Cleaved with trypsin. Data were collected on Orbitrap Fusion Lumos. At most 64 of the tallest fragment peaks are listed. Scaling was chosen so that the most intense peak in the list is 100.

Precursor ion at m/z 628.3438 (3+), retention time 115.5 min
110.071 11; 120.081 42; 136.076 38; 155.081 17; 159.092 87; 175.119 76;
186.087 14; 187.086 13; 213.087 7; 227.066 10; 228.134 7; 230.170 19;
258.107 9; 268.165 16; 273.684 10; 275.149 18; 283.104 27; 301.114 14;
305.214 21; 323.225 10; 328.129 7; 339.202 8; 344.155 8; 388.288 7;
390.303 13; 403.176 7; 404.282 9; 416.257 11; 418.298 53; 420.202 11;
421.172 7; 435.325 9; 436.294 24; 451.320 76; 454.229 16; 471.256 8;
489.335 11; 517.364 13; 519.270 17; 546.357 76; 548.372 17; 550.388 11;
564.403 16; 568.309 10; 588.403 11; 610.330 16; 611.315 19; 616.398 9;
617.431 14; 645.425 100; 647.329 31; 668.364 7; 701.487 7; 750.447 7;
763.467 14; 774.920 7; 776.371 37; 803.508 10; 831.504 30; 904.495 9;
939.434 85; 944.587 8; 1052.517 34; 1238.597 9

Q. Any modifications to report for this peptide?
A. Yes, the following: a TMTpro tag on the N-terminus.

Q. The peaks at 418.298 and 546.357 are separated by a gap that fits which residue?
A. Gap of 128.059 observed, consistent with residue mass 128.059 for glutamine (Q).

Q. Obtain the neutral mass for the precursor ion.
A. Result 1882.010 Da; calc: (m/z − 1.00728) × 3.

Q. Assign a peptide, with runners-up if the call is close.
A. [TMTpro]-IQVWLYEQVNMR 0.99

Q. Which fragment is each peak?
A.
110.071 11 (?); 120.081 42 (?); 136.076 38 (imm. Y); 155.081 17 (?); 159.092 87 (imm. W); 175.119 76 (y1);
186.087 14 (?); 187.086 13 (?); 213.087 7 (?); 227.066 10 (?); 228.134 7 (QV internal); 230.170 19 (?);
258.107 9 (EQ internal); 268.165 16 (?); 273.684 10 (?); 275.149 18 (?); 283.104 27 (?); 301.114 14 (?);
305.214 21 (intact tag); 323.225 10 (?); 328.129 7 (?); 339.202 8 (?); 344.155 8 (?); 388.288 7 (?);
390.303 13 (a1); 403.176 7 (y3-NH3); 404.282 9 (?); 416.257 11 (?); 418.298 53 (b1); 420.202 11 (y3);
421.172 7 (YEQ internal); 435.325 9 (?); 436.294 24 (?); 451.320 76 (?); 454.229 16 (?); 471.256 8 (?);
489.335 11 (?); 517.364 13 (?); 519.270 17 (y4); 546.357 76 (b2); 548.372 17 (?); 550.388 11 (?);
564.403 16 (?); 568.309 10 (?); 588.403 11 (?); 610.330 16 (?); 611.315 19 (?); 616.398 9 (?);
617.431 14 (a3); 645.425 100 (b3); 647.329 31 (y5); 668.364 7 (?); 701.487 7 (?); 750.447 7 (?);
763.467 14 (?); 774.920 7 (?); 776.371 37 (y6); 803.508 10 (a4); 831.504 30 (b4); 904.495 9 (?);
939.434 85 (y7); 944.587 8 (b5); 1052.517 34 (y8); 1238.597 9 (y9)

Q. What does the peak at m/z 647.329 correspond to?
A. m/z 647.329 is assigned as y5, that is, the last 5 residues (QVNMR), charge 1+.

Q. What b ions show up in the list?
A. b1, b2, b3, b4 and b5.